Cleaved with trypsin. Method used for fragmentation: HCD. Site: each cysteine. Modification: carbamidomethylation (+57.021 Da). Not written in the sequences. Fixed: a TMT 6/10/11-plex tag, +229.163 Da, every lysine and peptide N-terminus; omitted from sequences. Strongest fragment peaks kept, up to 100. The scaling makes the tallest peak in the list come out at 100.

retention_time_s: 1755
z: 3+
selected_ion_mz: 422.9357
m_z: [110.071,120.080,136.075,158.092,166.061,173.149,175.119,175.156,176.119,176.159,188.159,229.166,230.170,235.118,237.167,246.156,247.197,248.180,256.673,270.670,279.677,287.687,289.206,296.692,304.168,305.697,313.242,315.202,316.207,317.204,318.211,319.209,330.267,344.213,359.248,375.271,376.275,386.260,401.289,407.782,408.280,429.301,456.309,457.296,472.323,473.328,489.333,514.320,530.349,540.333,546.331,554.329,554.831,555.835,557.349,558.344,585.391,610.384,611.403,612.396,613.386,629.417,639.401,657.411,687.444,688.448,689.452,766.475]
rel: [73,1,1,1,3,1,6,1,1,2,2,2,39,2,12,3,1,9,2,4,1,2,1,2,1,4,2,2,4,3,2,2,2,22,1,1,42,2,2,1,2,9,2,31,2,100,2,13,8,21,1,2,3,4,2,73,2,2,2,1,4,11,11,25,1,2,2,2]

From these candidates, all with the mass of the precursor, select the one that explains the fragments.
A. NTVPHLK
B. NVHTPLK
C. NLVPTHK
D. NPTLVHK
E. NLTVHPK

E
Matched b and y ions stand at 2 for A, 2 for B, 3 for C, 3 for D and 9 for E.

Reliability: confident, 99%
Annotation: 110.071 imm(H); 230.170 tag ion; 235.118 HP internal; 237.167 y2^2+; 305.697 y3^2+; 344.213 b1; 359.248 y1-17; 376.275 y1; 429.301 a2; 457.296 b2; 473.328 y2; 530.349 a3; 540.333 b3-18; 558.344 b3; 610.384 y3; 629.417 a4; 639.401 b4-18; 657.411 b4